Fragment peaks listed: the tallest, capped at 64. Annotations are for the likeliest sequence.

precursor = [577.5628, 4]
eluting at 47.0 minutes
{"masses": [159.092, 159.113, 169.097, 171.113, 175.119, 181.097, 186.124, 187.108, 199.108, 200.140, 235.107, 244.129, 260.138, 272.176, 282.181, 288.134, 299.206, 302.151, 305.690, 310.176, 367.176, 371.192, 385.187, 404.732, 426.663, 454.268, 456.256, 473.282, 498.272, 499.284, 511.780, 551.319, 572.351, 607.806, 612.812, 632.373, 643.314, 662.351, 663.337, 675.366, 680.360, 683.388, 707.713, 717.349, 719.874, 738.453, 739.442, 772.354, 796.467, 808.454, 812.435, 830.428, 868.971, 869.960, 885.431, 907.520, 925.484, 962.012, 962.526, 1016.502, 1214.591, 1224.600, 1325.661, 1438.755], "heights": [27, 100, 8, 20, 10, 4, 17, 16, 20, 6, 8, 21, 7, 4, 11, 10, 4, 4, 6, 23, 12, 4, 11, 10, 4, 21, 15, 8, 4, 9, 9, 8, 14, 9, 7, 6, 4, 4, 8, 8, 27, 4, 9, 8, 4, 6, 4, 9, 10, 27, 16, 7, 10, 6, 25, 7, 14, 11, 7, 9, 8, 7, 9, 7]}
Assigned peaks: 159.113 a2 | 680.360 y5 | 808.454 y6 | 159.092 imm W | 310.176 y2 | 454.268 y7^2 | 199.108 internal PT | 171.113 internal PT-28 | 812.435 y13^2 | 187.108 b2 | 367.176 internal PTW-18 | 385.187 internal PTW | 962.012 y15^2 | 868.971 y14^2 | 796.467 internal PTWLK[Carbamidomethyl]L | 404.732 y6^2 | 288.134 internal TW | 1325.661 y11 | 499.284 internal KEQI | 707.713 y17^3 | 511.780 y8^2 | 169.097 b2-18 | 663.337 y11^2 | 675.366 y16^3 | 551.319 y4 | 260.138 internal TW-28 | 907.520 y7 | 1224.600 y10 | 1438.755 y12 | 612.812 y10^2 | 869.960 b15-18^2 | 498.272 internal PTWL | 683.388 internal PTWLK[Carbamidomethyl] | 662.351 y5-18 | 181.097 internal PT-18 | 719.874 y12^2 | 371.192 internal EQI | 299.206 internal LK[Carbamidomethyl]
Sequences that fit:
* SVPTWLK[Carbamidomethyl]LTSDDVKEQIYK (90%)
PTMs: carbamidomethylation on K7
Chemical formula: C105H167N25O33
Theoretical neutral mass: 2306.2158 Da
Backbone bonds with an ion: 14 of 18
From protein: Small ribosomal subunit protein uS15 (RPS13, P62277)

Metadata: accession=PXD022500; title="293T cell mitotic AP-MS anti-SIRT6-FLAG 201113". Derived from Homo sapiens. Conditions of this sample: strain: HEK293T; material: cells; treatment: paclitaxel (mitotic arrest); time: mitosis; medium: DMEM with 10% fetal bovine serum; extract: anti-FLAG immunoprecipitation, in-gel digest. Proteins were proteolysed with trypsin. Precursors were fragmented using HCD; instrument: Q Exactive HF.